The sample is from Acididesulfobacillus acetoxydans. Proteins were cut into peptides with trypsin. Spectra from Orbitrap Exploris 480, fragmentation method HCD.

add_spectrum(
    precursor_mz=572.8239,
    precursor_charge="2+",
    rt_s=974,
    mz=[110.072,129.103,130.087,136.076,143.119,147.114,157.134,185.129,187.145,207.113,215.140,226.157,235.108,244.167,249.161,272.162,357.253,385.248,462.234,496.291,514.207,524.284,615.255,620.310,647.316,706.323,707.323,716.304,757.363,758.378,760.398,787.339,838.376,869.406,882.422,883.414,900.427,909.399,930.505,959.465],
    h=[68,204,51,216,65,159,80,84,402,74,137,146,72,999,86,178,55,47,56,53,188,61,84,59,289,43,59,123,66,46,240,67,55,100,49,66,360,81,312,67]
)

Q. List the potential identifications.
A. TLGLIGQNGSGK (prob. 99%)

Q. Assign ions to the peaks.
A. 129.103 = y1-H2O, 130.087 = y1-NH3, 147.114 = y1, 187.145 = a2, 215.140 = b2, 244.167 = a3, 272.162 = b3, 357.253 = a4, 385.248 = b4, 462.234 = y5, 647.316 = y7, 760.398 = y8, 930.505 = y10

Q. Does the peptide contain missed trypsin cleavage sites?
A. There are none.

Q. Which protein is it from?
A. ABC transporter (DEACI_0198, A0A8S0WDU9), residues 54 to 65.

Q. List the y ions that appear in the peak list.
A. y1, y5, y7, y8 and y10.

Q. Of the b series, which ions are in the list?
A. b2, b3 and b4.